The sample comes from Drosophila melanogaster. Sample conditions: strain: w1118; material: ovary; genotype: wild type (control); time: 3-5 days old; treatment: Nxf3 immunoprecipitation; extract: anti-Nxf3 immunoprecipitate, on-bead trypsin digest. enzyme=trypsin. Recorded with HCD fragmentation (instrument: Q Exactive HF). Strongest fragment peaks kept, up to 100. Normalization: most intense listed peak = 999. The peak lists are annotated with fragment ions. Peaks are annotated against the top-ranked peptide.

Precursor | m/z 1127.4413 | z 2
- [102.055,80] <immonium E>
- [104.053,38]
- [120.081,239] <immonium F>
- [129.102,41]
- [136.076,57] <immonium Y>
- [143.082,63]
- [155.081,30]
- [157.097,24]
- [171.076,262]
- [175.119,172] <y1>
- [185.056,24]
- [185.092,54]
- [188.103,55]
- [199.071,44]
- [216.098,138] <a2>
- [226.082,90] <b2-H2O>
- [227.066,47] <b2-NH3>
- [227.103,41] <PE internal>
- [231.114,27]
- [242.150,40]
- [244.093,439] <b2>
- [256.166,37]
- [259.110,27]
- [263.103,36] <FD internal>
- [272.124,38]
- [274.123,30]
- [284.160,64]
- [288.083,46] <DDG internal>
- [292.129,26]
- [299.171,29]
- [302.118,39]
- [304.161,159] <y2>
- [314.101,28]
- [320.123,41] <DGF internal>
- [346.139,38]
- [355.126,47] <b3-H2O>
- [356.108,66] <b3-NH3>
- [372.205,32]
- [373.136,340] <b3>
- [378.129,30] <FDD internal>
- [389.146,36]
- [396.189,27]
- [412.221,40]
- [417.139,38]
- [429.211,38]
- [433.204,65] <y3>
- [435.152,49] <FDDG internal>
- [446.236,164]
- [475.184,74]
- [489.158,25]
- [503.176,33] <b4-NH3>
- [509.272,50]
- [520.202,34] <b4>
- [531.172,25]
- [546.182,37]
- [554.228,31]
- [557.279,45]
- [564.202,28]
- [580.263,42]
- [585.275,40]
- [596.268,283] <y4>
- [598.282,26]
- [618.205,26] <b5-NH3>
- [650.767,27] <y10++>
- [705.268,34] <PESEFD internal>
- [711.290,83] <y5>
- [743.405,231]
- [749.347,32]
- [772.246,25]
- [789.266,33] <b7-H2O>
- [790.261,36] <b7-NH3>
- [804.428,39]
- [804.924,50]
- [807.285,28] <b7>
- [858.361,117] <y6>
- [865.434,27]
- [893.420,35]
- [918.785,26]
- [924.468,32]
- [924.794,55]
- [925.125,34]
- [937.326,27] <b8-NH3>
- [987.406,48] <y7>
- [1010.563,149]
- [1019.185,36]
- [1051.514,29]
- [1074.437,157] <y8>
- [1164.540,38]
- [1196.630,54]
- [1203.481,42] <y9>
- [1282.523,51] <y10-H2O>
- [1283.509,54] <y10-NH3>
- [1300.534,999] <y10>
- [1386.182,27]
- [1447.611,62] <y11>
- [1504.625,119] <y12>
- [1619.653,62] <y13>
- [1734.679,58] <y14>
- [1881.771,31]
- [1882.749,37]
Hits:
1. NEEFDDGFPESEFDYEER (confidence 0.99)
Calculated mass: 2252.8658 Da | Mass error: +1.0 ppm | Matched intensity: 62% | Protein's organism: Drosophila melanogaster